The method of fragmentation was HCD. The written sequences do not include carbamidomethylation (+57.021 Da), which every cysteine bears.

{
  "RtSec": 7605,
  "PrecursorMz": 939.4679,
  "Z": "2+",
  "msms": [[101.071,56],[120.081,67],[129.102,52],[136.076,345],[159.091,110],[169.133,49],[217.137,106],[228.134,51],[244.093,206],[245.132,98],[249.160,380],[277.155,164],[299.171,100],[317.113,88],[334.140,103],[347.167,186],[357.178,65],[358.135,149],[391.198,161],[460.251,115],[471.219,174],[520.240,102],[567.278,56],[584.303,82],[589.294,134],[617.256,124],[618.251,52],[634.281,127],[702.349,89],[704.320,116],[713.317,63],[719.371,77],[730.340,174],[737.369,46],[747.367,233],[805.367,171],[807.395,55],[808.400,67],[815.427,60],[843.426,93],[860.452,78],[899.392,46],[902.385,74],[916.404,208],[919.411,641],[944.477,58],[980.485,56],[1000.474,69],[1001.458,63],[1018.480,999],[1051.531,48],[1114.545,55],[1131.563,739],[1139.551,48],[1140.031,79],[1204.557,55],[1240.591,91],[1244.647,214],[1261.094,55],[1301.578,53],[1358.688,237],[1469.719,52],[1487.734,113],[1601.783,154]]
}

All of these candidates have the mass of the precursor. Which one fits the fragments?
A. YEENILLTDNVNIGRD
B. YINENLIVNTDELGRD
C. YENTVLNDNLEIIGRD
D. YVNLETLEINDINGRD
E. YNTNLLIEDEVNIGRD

B: YINENLIVNTDELGRD. Looking at matched b and y ions, we get 2 for A, 18 for B, 2 for C, 2 for D and 3 for E.

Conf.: 0.99
Marked peaks: 136.076 [immonium Y]; 228.134 [IN internal]; 244.093 [NE internal]; 249.160 [a2]; 277.155 [b2]; 347.167 [y3]; 357.178 [INE internal]; 358.135 [NEN internal]; 391.198 [b3]; 460.251 [y4]; 471.219 [INEN internal]; 520.240 [b4]; 589.294 [y5]; 617.256 [b5-17]; 634.281 [b5]; 704.320 [y6]; 719.371 [a6]; 730.340 [b6-17]; 747.367 [b6]; 805.367 [y7]; 843.426 [b7-17]; 860.452 [b7]; 902.385 [y8-17]; 919.411 [y8]; 1000.474 [y9-18]; 1001.458 [y9-17]; 1018.480 [y9]; 1114.545 [y10-17]; 1131.563 [y10]; 1244.647 [y11]; 1358.688 [y12]; 1469.719 [y13-18]; 1487.734 [y13]; 1601.783 [y14]